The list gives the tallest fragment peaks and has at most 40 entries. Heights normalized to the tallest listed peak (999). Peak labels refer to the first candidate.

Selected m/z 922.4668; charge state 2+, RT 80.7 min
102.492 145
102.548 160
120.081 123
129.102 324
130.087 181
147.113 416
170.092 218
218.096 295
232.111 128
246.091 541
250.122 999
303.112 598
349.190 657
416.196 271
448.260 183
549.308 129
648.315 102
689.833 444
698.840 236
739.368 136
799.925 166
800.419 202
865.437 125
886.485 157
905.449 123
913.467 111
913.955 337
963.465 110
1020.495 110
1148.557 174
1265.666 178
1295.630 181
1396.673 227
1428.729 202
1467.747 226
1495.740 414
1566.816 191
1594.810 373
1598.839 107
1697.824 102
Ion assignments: 147.11 -> y1, 250.12 -> y2, 349.19 -> y3, 448.26 -> y4, 549.31 -> y5, 1265.67 -> y12, 1428.73 -> y13, 1598.84 -> y15, 799.93 -> y15++, 865.44 -> y16++, 246.09 -> b2, 303.11 -> b3, 416.20 -> b4, 1020.50 -> b9, 1148.56 -> b11, 1295.63 -> b12, 648.32 -> b12++, 1396.67 -> b13, 698.84 -> b13++, 1495.74 -> b14, 1594.81 -> b15, 1697.82 -> b16, 129.10 -> y1-H2O, 130.09 -> y1-NH3, 232.11 -> y2-H2O, 689.83 -> b13-H2O++, 739.37 -> b14-H2O++, 218.10 -> a2, 1467.75 -> a14, 1566.82 -> a15, 913.47 -> p-H2O++, 913.96 -> p-NH3++, 120.08 -> immonium F, 800.42 -> y15++ M+1
Candidates:
1) NMGLYGERVGAFTVVCK (confidence 99%)
PTMs: none
Molecular formula: C81H130N22O23S2
Theoretical neutral mass: 1842.9121 Da
Precursor mass error: +3.8 ppm
Explained intensity: 91%
Bonds covered: 12 of 16
Source protein: Aspartate aminotransferase, mitochondrial (Got2, P05202)
Location: 280-296
Protein's organism: Mus musculus

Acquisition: Origin (species): Mus musculus. Sample conditions: strain: C57BL/10J; extract: SDS lysate, MED FASP LysC and trypsin digest. The proteins were cleaved with trypsin. For these measurements the instrument was Q Exactive HF and fragmentation was done by HCD.